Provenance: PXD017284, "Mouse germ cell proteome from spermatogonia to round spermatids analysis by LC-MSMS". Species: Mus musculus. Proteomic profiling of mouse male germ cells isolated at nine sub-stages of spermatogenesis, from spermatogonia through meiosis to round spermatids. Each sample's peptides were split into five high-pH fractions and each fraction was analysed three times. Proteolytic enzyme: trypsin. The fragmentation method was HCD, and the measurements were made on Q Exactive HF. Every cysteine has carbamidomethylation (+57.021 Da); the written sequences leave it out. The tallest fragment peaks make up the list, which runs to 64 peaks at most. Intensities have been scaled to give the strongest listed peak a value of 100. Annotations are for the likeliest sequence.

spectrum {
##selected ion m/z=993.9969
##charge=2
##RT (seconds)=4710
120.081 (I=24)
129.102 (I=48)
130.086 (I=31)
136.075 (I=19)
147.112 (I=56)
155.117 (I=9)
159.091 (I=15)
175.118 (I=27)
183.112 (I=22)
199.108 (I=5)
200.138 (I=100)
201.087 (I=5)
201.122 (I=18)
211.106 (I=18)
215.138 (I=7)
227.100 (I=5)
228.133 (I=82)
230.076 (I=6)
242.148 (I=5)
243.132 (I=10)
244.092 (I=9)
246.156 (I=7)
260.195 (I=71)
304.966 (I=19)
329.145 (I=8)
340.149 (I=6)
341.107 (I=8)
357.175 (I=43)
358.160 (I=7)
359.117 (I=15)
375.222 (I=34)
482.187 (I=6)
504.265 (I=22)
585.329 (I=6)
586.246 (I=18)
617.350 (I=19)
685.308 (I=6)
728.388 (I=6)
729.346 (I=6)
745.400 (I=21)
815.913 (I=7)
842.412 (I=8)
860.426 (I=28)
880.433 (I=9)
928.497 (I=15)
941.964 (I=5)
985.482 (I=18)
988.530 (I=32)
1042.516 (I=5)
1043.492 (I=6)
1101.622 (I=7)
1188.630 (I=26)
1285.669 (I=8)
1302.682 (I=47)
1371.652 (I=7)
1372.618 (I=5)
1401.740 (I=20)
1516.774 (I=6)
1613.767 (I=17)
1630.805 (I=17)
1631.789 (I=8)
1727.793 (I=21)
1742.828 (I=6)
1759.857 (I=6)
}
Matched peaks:
* 129.102 = y1-H2O
* 130.086 = y1-NH3
* 147.112 = y1
* 183.112 = internal SL-H2O
* 200.138 = a2
* 201.122 = internal SL
* 211.106 = b2-NH3
* 215.138 = internal LE-CO
* 228.133 = b2
* 230.076 = internal ND
* 242.148 = internal QL
* 243.132 = internal LE
* 244.092 = internal EN
* 260.195 = y2
* 329.145 = internal NDV
* 340.149 = b3-NH3
* 341.107 = internal END-H2O
* 357.175 = b3
* 358.160 = internal LED
* 359.117 = internal END
* 375.222 = y3
* 504.265 = y4
* 586.246 = b5
* 617.350 = y5
* 685.308 = b6
* 728.388 = y6-NH3
* 745.400 = y6
* 815.913 = y14++
* 842.412 = y7-H2O
* 860.426 = y7
* 880.433 = y15++
* 985.482 = precursor-NH3++
* 988.530 = y8
* 1101.622 = y9
* 1188.630 = y10
* 1285.669 = y11-NH3
* 1302.682 = y11
* 1401.740 = y12
* 1516.774 = y13
* 1613.767 = y14-NH3
* 1630.805 = y14
* 1727.793 = b15
* 1742.828 = y15-NH3
* 1759.857 = y15
Interpretation: NLENDVNSLKDQLEDLK
Confidence: confident, 99%
Modifications: none; Molecular formula: C83H139N23O33; Monoisotopic mass: 1985.9906 Da; Backbone bonds with an ion: 15 of 16; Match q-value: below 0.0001; Order taken from the database: N1-L2